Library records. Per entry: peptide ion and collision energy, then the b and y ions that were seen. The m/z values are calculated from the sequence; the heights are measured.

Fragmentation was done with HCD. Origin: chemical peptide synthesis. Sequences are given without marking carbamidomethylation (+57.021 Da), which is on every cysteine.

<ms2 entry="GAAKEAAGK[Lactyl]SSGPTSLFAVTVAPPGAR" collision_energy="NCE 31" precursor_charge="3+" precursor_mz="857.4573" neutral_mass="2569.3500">
<masses>129.066 175.119 246.156 249.145 300.161 303.178 400.230 457.241 497.283 515.762 528.278 544.273 568.320 599.315 599.851 656.336 667.389 742.417 743.381 768.436 852.434 856.452 857.960 867.505 938.542 943.484 1030.516 1085.610 1184.591 1198.626 1198.694 1285.726 1386.774 1483.827</masses>
<heights>1 5 1 1 1 2 6 1 100 1 1 1 51 1 1 2 22 1 3 69 1 1 3 42 58 1 4 68 1 1 18 11 1 1</heights>
<annotation>"b2" "y1" "y2" "y5^2" "b7^2" "y3" "y4" "b5" "y5" "b11^2" "b6" "b12^2" "y6" "b7" "y12^2" "b8" "y7" "y15^2" "b16^2" "y8" "b18^2" "b9" "y18^2" "y9" "y10" "b10" "b11" "y11" "b13" "b26^2" "y12" "y13" "y14" "y15"</annotation>
</ms2>

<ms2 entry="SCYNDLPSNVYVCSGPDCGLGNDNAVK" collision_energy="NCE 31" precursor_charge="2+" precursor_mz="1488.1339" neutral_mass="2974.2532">
<masses>147.113 246.181 248.070 317.218 411.133 431.261 525.176 546.288 640.203 660.331 717.353 753.287 830.437 887.458 913.396 1047.489 1063.468 1111.994 1150.483 1162.516 1168.536 1259.568 1313.547 1316.590 1403.622 1412.615 1563.653 1662.721 1825.784 1924.853</masses>
<heights>49 14 74 9 24 39 8 16 100 45 64 67 23 49 9 44 26 31 43 4 20 8 8 74 20 6 64 51 40 2</heights>
<annotation>"y1" "y2" "b2" "y3" "b3" "y4" "b4" "y5" "b5" "y6" "y7" "b6" "y8" "y9" "y17^2" "y10" "y20^2" "y21^2" "b10" "y11" "y22^2" "y12" "b11" "y13" "y14" "b12" "y15" "y16" "y17" "y18"</annotation>
</ms2>

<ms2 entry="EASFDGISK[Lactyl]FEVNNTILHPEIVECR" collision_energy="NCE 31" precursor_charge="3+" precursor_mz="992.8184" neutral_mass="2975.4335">
<masses>175.119 201.087 288.119 504.238 550.214 720.320 805.387 807.352 911.959 1038.008 1086.534 1207.597 1610.733 1693.869</masses>
<heights>82 100 54 12 18 59 15 20 9 33 12 16 8 4</heights>
<annotation>"y1" "b2" "b3" "b9^2" "b5" "b7" "y6" "b8" "y15^2" "b18^2" "b19^2" "b21^2" "b14" "y14"</annotation>
</ms2>

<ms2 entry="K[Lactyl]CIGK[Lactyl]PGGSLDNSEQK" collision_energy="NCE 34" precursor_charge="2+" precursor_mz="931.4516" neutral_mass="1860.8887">
<masses>147.113 275.171 491.246 531.260 605.289 720.316 833.400 920.432 977.453 1034.475 1131.528 1388.665 1501.749</masses>
<heights>5 8 5 18 15 8 4 3 6 5 100 10 4</heights>
<annotation>"y1" "y2" "y4" "b4" "y5" "y6" "y7" "y8" "y9" "y10" "y11" "y13" "y14"</annotation>
</ms2>

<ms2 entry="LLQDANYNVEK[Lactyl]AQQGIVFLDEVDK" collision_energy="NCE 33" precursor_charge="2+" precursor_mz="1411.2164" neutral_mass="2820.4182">
<masses>227.175 262.140 355.234 361.208 490.251 605.278 718.362 818.404 865.430 964.499 1077.583 1134.604 1262.663 1390.721 1461.758</masses>
<heights>13 45 15 31 41 57 53 27 100 77 13 55 17 18 45</heights>
<annotation>"b2" "y2" "b3" "y3" "y4" "y5" "y6" "b7" "y7" "y8" "y9" "y10" "y11" "y12" "y13"</annotation>
</ms2>

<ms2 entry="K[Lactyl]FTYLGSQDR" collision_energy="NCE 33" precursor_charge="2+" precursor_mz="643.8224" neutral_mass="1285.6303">
<masses>175.119 290.146 348.192 418.204 449.239 470.230 505.237 562.258 612.303 675.342 838.405 939.453 1086.521</masses>
<heights>23 2 23 2 26 1 6 47 1 35 39 100 27</heights>
<annotation>"y1" "y2" "b2" "y3" "b3" "y8^2" "y4" "y5" "b4" "y6" "y7" "y8" "y9"</annotation>
</ms2>

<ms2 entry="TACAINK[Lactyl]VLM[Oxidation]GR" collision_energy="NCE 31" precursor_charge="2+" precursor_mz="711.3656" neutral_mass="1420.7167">
<masses>173.092 175.119 232.140 379.176 396.226 492.260 509.789 545.308 591.328 791.444 905.487 930.471 1018.571 1089.609</masses>
<heights>41 70 52 42 3 32 9 21 100 35 80 3 43 28</heights>
<annotation>"b2" "y1" "y2" "y3" "y6^2" "y4" "y8^2" "y9^2" "y5" "y6" "y7" "b8" "y8" "y9"</annotation>
</ms2>

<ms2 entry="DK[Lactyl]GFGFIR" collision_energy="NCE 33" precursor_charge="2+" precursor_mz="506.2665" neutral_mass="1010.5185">
<masses>175.119 288.203 316.150 320.184 373.172 435.271 448.753 492.293 577.262 639.361 696.383 896.499</masses>
<heights>9 3 9 1 9 3 2 19 1 16 100 1</heights>
<annotation>"y1" "y2" "b2" "y5^2" "b3" "y3" "y7^2" "y4" "b5" "y5" "y6" "y7"</annotation>
</ms2>

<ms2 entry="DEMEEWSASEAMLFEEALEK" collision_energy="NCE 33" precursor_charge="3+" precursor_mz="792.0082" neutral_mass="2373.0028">
<masses>147.113 245.077 276.155 376.117 389.239 460.277 505.160 589.319 634.202 718.362 820.282 865.430 978.514 1109.555 1180.592</masses>
<heights>40 70 18 14 19 25 19 22 15 52 13 100 45 23 14</heights>
<annotation>"y1" "b2" "y2" "b3" "y3" "y4" "b4" "y5" "b5" "y6" "b6" "y7" "y8" "y9" "y10"</annotation>
</ms2>

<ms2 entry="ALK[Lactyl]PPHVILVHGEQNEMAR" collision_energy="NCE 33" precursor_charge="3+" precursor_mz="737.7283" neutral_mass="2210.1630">
<masses>175.119 185.128 246.156 377.197 385.245 536.235 620.282 698.854 748.341 748.388 796.451 816.917 865.444 877.383 913.970 934.405 1014.028 1071.464 1140.714 1170.532 1283.616 1396.700 1495.769 1632.828 1729.880</masses>
<heights>31 27 6 8 41 26 7 8 8 11 9 34 37 8 100 69 6 53 5 32 28 35 10 10 8</heights>
<annotation>"y1" "b2" "y2" "y3" "b3" "y9^2" "y5" "y12^2" "y6" "y13^2" "b14^2" "y14^2" "y15^2" "y7" "y16^2" "y8" "y17^2" "y9" "b10" "y10" "y11" "y12" "y13" "y14" "y15"</annotation>
</ms2>

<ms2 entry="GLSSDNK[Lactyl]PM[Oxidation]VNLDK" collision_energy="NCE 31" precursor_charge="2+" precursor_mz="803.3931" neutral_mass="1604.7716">
<masses>147.113 171.113 258.145 262.140 345.177 375.224 416.715 460.204 489.267 516.773 573.795 574.247 588.335 718.340 730.340 735.371 774.363 832.423 1032.539 1146.582 1261.609 1348.641 1435.673</masses>
<heights>19 27 11 29 3 19 2 1 13 5 2 1 7 3 1 5 21 100 28 5 8 6 1</heights>
<annotation>"y1" "b2" "b3" "y2" "b4" "y3" "y7^2" "b5" "y4" "y8^2" "y9^2" "b6" "y5" "y12^2" "b13^2" "y6" "b7" "y7" "y8" "y9" "y10" "y11" "y12"</annotation>
</ms2>

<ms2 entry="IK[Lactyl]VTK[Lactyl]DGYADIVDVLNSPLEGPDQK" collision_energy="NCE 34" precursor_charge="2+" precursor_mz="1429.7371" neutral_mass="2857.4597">
<masses>275.171 314.207 413.276 487.251 514.324 544.273 673.315 883.452 970.484 1084.527 1197.611 1411.706 1510.775 1738.886</masses>
<heights>23 100 45 25 16 88 30 89 37 36 26 15 11 13</heights>
<annotation>"y2" "b2" "b3" "y4" "b4" "y5" "y6" "y8" "y9" "y10" "y11" "y13" "y14" "y16"</annotation>
</ms2>

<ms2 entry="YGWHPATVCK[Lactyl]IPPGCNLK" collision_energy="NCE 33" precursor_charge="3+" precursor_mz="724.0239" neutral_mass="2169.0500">
<masses>147.113 544.230 679.352 785.397 813.368 882.450 898.482 912.436</masses>
<heights>62 65 31 15 36 17 21 100</heights>
<annotation>"y1" "b4" "y11^2" "y7" "b7" "y15^2" "y8" "b8"</annotation>
</ms2>